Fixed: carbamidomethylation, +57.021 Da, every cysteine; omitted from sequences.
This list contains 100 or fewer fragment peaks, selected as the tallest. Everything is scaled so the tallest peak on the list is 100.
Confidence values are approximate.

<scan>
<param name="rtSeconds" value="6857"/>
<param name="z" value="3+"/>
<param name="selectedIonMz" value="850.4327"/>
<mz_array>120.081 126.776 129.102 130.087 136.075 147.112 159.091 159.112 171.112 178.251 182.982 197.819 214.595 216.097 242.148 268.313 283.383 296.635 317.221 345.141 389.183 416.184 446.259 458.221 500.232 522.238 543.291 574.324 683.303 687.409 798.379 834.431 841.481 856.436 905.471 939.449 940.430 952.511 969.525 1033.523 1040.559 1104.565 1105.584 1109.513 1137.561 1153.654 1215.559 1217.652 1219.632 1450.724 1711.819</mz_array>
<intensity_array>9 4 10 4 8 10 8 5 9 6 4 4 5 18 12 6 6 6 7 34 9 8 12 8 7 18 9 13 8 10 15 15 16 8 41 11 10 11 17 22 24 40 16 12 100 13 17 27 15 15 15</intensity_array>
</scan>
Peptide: TNEIAGDGTTTATVLAQAM[+15.9949]IQEGLK
Estimated probability: 0.99
Close rivals: n/a
Molecular formula: C106H181N29O41S
Calculated monoisotopic mass: 2548.2690 Da
Matched intensity: 45%
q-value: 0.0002
Neutral mass: 2548.276 Da
Fragment annotation:
129.102	y1-H2O+
130.087	y1-NH3+
147.112	y1+
159.112	y3++
216.097	b2+
242.148	internal IAG
317.221	y3+
345.141	b3+
389.183	internal M[+15.9949]IQ
446.259	y4+
458.221	b4+
574.324	y5+
683.303	b7-H2O+
687.409	y6+
834.431	y7+
905.471	y8+
1033.523	y9+
1104.565	y10+
1153.654	y11-CH4SO+
1215.559	b13-H2O+
1217.652	y11+

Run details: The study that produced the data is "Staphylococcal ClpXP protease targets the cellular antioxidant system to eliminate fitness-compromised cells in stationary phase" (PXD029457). Derived from Staphylococcus aureus. Protease used: trypsin. Instrument: Orbitrap Fusion Lumos.